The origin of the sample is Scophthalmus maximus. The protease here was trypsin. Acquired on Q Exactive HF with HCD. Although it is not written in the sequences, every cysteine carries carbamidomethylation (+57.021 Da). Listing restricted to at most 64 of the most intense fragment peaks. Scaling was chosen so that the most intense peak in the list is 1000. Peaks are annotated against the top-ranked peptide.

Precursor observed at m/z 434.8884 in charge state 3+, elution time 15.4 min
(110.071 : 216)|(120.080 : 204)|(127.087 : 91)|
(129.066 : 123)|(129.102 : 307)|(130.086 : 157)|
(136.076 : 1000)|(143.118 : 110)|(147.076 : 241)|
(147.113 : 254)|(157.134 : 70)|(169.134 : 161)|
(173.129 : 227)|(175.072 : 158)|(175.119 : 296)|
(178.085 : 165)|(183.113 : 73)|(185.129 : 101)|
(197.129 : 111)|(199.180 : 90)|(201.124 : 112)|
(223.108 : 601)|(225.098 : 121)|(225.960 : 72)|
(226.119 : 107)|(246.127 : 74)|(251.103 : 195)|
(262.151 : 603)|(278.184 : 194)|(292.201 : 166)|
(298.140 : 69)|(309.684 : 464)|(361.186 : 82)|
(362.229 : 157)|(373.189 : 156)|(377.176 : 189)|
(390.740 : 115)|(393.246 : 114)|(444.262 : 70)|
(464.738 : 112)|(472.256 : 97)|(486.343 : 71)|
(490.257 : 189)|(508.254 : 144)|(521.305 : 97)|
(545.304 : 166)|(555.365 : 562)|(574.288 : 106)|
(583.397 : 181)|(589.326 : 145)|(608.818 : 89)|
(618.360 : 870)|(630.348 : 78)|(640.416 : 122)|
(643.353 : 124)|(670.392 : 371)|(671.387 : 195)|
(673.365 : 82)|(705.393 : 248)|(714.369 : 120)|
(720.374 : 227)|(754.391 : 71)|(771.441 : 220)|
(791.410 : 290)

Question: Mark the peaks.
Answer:
- 110.071: H immonium
- 147.076: a_2+
- 175.072: b_2+
- 175.119: y_1+
- 262.151: y_2+
- 377.176: y_3+
- 464.738: y_8++
- 472.256: y_4-H2O+
- 508.254: y_9++
- 589.326: y_5+
- 720.374: y_6+
- 791.410: y_7+

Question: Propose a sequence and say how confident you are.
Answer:
  SSLSHAMVIDSR (confident, 99%)

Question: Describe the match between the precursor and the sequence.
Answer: The mass error is +2.7 ppm, as the calculated m/z is 434.8872.